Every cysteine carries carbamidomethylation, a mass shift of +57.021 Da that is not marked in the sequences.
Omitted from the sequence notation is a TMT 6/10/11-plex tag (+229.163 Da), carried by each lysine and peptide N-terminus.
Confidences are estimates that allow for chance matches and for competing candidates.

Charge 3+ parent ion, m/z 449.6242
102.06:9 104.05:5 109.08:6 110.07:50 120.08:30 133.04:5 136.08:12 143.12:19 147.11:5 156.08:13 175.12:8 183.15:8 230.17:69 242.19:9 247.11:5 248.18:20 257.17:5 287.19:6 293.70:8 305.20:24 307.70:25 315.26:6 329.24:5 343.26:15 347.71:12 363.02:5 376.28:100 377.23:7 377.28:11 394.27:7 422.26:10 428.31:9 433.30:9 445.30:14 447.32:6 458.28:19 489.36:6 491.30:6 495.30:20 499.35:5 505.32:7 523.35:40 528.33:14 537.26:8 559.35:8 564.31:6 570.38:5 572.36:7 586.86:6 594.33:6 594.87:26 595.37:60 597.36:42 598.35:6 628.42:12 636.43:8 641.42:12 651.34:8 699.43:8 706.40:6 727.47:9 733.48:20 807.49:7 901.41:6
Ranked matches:
1. IDRPLFK | 0.99
Matched intensity: 43% | Bond coverage: 6 of 6 | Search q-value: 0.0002 | Taxon: Rattus norvegicus | Observed mass: 1345.851 Da | Order taken from the database: none
Marked peaks:
102.06 9 ?
104.05 5 ?
109.08 6 ?
110.07 50 ?
120.08 30 immonium F
133.04 5 ?
136.08 12 ?
143.12 19 ?
147.11 5 ?
156.08 13 ?
175.12 8 ?
183.15 8 ?
230.17 69 cleaved tag
242.19 9 ?
247.11 5 ?
248.18 20 ?
257.17 5 ?
287.19 6 ?
293.70 8 ?
305.20 24 ?
307.70 25 b3 2+
315.26 6 a1
329.24 5 ?
343.26 15 b1
347.71 12 b4-NH3 2+
363.02 5 ?
376.28 100 y1
377.23 7 ?
377.28 11 ?
394.27 7 ?
422.26 10 ?
428.31 9 ?
433.30 9 ?
445.30 14 y5 2+
447.32 6 ?
458.28 19 b2
489.36 6 ?
491.30 6 ?
495.30 20 ?
499.35 5 ?
505.32 7 ?
523.35 40 y2
528.33 14 ?
537.26 8 ?
559.35 8 ?
564.31 6 ?
570.38 5 ?
572.36 7 ?
586.86 6 ?
594.33 6 ?
594.87 26 ?
595.37 60 ?
597.36 42 b3-NH3
598.35 6 ?
628.42 12 ?
636.43 8 y3
641.42 12 ?
651.34 8 ?
699.43 8 ?
706.40 6 ?
727.47 9 ?
733.48 20 y4
807.49 7 b5-NH3
901.41 6 ?

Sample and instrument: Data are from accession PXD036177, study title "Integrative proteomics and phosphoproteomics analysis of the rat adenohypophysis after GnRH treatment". Sample origin: Rattus norvegicus. Experimental condition: material: adenohypophysis; multiplexed conditions: negative control and GnRH (gonadorelin) treated. Digestion: trypsin. How were the spectra acquired? On Q Exactive HF, using HCD.